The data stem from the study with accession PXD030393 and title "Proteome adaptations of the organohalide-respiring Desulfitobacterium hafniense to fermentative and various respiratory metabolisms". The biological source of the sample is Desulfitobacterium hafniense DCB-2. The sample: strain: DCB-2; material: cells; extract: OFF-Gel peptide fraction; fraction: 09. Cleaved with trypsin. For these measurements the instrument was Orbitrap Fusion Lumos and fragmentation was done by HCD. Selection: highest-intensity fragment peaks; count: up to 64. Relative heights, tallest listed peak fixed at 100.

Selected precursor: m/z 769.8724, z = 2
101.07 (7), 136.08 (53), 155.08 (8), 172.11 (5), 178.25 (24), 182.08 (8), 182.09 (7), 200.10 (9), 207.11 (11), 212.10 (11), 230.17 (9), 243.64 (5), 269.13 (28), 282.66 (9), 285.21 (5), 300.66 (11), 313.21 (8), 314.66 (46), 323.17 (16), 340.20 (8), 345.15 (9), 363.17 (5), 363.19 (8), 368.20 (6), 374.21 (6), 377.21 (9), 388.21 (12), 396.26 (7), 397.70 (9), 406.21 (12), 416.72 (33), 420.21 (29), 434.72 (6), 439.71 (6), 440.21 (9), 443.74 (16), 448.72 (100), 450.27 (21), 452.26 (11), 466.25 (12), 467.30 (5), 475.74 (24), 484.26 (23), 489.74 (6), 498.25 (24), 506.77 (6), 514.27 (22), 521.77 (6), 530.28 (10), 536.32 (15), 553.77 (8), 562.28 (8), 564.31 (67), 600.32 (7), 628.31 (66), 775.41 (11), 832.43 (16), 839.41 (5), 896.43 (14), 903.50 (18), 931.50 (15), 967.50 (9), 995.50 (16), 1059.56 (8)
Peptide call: (+229.16)-M(+15.99)HNPNGVQAYY (near certain)
Mods: a TMT 6/10/11-plex tag on the N-terminus and oxidation on M1
Elemental formula: C65[13C]4H100N17[15N]O20S
Calculated monoisotopic mass: 1537.7187 Da
Mass error: +7.5 ppm
Share of listed intensity explained: 59%
Bonds covered: 9 of 10
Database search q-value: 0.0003
From protein: DEAD/DEAH box helicase domain protein (Dhaf_0631, B8FV51)
Residues: 1-11
Organism: Desulfitobacterium hafniense
Neutral mass: 1537.730 Da
Residues whose order the peaks leave open: P4-N5
Fragment annotation: 182.08 y1, 345.15 y2, 377.21 b1, 514.27 b2, 628.31 b3, 839.41 b5, 420.21 b5²⁺, 896.43 b6, 448.72 b6²⁺, 995.50 b7, 498.25 b7²⁺, 562.28 b8²⁺, 450.27 b2-CH4SO, 564.31 b3-CH4SO, 775.41 b5-CH4SO, 832.43 b6-CH4SO, 439.71 b6-H2O²⁺, 440.21 b6-NH3²⁺, 931.50 b7-CH4SO, 489.74 b7-NH3²⁺, 1059.56 b8-CH4SO, 553.77 b8-NH3²⁺, 600.32 a3, 967.50 a7, 269.13 internal PNG, 363.17 internal QAY, 368.20 internal PNGV, 101.07 imm. Q, 136.08 imm. Y, 230.17 whole tag